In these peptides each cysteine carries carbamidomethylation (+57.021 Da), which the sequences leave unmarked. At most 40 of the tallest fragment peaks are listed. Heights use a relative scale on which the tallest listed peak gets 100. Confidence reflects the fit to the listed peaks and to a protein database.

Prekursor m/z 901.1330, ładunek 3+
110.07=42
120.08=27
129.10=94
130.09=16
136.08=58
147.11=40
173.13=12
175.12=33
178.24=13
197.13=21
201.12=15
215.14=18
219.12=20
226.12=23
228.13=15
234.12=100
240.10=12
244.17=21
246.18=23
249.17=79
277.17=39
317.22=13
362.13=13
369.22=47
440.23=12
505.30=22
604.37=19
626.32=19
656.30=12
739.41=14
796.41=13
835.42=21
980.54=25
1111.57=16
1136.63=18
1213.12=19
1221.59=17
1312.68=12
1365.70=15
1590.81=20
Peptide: (+26)-IHYSEIKVDPQNDGVNYVVTSGLK
How sure: 0.80
Other candidates: nothing close
Observed mass: 2700.377 Da
Labelled peaks:
110.07=42 immonium H
120.08=27 unassigned
129.10=94 y1-18
130.09=16 y1-17
136.08=58 immonium Y
147.11=40 y1
173.13=12 VT-28 internal
175.12=33 unassigned
178.24=13 unassigned
197.13=21 unassigned
201.12=15 VT internal
215.14=18 unassigned
219.12=20 unassigned
226.12=23 PQ internal
228.13=15 unassigned
234.12=100 unassigned
240.10=12 unassigned
244.17=21 unassigned
246.18=23 unassigned
249.17=79 a2
277.17=39 b2
317.22=13 y3
362.13=13 unassigned
369.22=47 unassigned
440.23=12 b3
505.30=22 y5
604.37=19 y6
626.32=19 unassigned
656.30=12 b5
739.41=14 unassigned
796.41=13 unassigned
835.42=21 unassigned
980.54=25 y9
1111.57=16 b9
1136.63=18 y11
1213.12=19 y22(2+)
1221.59=17 b22(2+)
1312.68=12 unassigned
1365.70=15 y13
1590.81=20 y15

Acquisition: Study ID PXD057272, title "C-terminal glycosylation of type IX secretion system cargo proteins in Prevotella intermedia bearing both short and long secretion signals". The sample originates from Prevotella intermedia ATCC 25611 = DSM 20706. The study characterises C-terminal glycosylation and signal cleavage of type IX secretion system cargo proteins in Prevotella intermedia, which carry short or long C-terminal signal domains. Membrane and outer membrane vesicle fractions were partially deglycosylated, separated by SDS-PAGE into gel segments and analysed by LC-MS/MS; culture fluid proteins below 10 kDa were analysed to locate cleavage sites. The digesting enzyme was trypsin. MS used: Orbitrap Fusion Lumos.